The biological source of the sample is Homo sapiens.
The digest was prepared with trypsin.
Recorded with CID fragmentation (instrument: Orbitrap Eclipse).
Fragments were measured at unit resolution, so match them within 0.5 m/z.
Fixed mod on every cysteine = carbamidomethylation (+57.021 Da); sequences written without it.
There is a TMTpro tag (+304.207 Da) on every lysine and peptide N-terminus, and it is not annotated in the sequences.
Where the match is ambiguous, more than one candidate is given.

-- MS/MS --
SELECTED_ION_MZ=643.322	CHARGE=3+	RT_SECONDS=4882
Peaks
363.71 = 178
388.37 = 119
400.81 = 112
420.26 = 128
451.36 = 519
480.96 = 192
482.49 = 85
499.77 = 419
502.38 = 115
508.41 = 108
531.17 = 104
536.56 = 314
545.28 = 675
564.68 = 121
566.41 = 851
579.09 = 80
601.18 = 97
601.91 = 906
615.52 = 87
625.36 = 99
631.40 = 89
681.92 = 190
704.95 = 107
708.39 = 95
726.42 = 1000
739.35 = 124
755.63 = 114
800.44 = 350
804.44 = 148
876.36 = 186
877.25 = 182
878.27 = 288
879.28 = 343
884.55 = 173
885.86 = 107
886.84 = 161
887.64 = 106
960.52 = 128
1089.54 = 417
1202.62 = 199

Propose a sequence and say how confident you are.
ANFYCELCDK (0.99)

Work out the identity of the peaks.
726.42 is y(3), 601.91 is b(7)^2, 566.41 is y(2), 545.28 is b(6)^2, 451.36 is y(1), 1089.54 is b(6), 800.44 is b(4), 536.56 is b(6)-H2O^2, 1202.62 is b(7), 480.96 is b(5)^2, 681.92 is b(8)^2, 363.71 is y(3)^2, 960.52 is b(5), 420.26 is y(4)^2, 739.35 is b(9)^2, 564.68 is y(6)^2, 708.39 is y(3)-H2O

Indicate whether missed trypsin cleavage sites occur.
No, none.

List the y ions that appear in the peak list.
y1, y2, y3, y4 and y6.

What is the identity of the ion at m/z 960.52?
The ion observed at m/z 960.52 is b(5). It represents the first 5 residues (ANFYC), charge 1+.